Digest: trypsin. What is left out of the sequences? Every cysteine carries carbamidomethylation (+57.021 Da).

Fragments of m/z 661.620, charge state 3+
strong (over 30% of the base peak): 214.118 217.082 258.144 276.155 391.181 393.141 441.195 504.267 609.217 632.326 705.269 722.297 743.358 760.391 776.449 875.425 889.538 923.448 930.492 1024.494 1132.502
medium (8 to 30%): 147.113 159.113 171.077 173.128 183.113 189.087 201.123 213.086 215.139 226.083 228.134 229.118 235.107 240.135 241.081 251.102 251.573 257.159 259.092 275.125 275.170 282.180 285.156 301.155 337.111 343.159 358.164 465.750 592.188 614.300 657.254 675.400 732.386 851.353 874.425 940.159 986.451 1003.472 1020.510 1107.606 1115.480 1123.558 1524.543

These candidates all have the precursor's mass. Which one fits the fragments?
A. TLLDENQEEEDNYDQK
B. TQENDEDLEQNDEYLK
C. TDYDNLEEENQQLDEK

It is C, TDYDNLEEENQQLDEK. Matched ions (b and y): 3 for A, 1 for B and 13 for C.

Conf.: confident
Fragment assignments: {"147.113": "y1", "189.087": "a2", "201.123": "int. LD-CO", "217.082": "b2", "228.134": "int. NL", "229.118": "int. LD", "241.081": "int. EE-H2O", "258.144": "y2-H2O", "259.092": "int. EE", "276.155": "y2", "358.164": "int. LDE", "391.181": "y3", "393.141": "int. YDN", "504.267": "y4", "592.188": "b5-NH3", "609.217": "b5", "632.326": "y5", "705.269": "b6-NH3", "722.297": "b6", "743.358": "y6-NH3", "760.391": "y6", "851.353": "b7", "874.425": "y7", "986.451": "y8-NH3", "1003.472": "y8", "1115.480": "y9-NH3", "1132.502": "y9"}